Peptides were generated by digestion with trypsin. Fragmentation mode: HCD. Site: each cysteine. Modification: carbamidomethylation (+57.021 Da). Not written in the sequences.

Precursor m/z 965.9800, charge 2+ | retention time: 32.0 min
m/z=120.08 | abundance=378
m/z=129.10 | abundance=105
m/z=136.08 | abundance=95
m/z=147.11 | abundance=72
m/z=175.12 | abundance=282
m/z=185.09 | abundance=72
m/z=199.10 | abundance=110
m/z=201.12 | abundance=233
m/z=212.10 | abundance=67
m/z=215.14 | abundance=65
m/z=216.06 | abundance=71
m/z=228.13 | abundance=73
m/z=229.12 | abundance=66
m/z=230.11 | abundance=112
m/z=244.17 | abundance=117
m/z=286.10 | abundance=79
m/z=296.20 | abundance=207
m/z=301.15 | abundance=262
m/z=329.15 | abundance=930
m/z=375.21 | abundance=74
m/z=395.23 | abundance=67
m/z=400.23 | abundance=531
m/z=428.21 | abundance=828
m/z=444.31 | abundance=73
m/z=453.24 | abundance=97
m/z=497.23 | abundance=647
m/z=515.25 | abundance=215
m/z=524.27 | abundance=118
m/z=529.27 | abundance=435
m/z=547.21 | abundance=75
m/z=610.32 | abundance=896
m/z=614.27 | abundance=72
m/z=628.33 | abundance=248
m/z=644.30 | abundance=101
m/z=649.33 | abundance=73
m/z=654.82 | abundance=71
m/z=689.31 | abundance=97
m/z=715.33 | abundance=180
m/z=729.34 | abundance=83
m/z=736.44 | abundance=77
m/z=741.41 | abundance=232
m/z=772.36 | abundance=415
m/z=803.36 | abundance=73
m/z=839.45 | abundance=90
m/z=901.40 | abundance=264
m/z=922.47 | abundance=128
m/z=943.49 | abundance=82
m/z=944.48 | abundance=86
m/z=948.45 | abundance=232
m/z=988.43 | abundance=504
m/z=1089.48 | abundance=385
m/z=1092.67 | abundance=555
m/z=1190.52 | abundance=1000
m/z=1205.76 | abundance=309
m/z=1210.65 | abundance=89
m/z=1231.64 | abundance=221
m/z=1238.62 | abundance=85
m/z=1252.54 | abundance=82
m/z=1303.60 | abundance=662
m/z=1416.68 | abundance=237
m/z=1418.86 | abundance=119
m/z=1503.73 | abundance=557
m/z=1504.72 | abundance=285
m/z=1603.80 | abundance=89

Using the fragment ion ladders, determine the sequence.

The precursor ion (m/z 965.9800, charge 2+) has a neutral mass of 1929.945 Da.

Take water plus a proton (19.018) as the start and read the y series from the C-terminus:
y1 175.12: +156.10 = R
y3 400.23: +225.11 = possibly P + Q (order not shown)
y4 529.27: +129.04 = E
y5 644.30: +115.03 = D
y6 715.33: +71.03 = A
y7 772.36: +57.03 = G
y8 901.40: +129.04 = E
y9 988.43: +87.03 = S
y10 1089.48: +101.05 = T
y11 1190.52: +101.04 = T
y12 1303.60: +113.08 = L/I
y14 1503.73: +200.13 = possibly L/I + S, or T + V (order not shown)
MH+ exceeds the last y ion by 427.22, corresponding to a stretch that the mass alone does not identify

Series: b; read from: N-terminus; start: a proton (1.007):
b? 216.06: +215.05 = a stretch that the mass alone does not identify
b? 329.15: +113.09 = L/I
b? 428.21: +99.06 = V
b? 515.25: +87.04 = S
b? 628.33: +113.08 = L/I
b? 741.41: +113.08 = L/I

Together the steps give {215.05}LVSLLTTSEGADE{225.11}R, with each open stretch written as its mass. L stands for leucine or isoleucine, which have the same mass.

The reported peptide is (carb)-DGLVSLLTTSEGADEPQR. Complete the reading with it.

The gap of 215.05 is (carb)-DG, calculated 215.054.
The gap of 225.11 is PQ, calculated 225.111.
Total: 1929.928 Da calculated, 1929.945 Da from the precursor.

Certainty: near certain
Matched peaks: 1190.52 [y11]; 329.15 [b3]; 610.32 [b6-18]; 428.21 [b4]; 1303.60 [y12]; 497.23 [b5-18]; 1503.73 [y14]; 400.23 [y3]; 988.43 [y9]; 529.27 [y4]; 772.36 [y7]; 1089.48 [y10]; 175.12 [y1]; 901.40 [y8]; 301.15 [a3]; 628.33 [b6]; 201.12 [internal-SL]; 741.41 [b7]; 515.25 [b5]; 715.33 [y6]; 644.30 [y5]; 216.06 [b2]; 215.14 [internal-LT]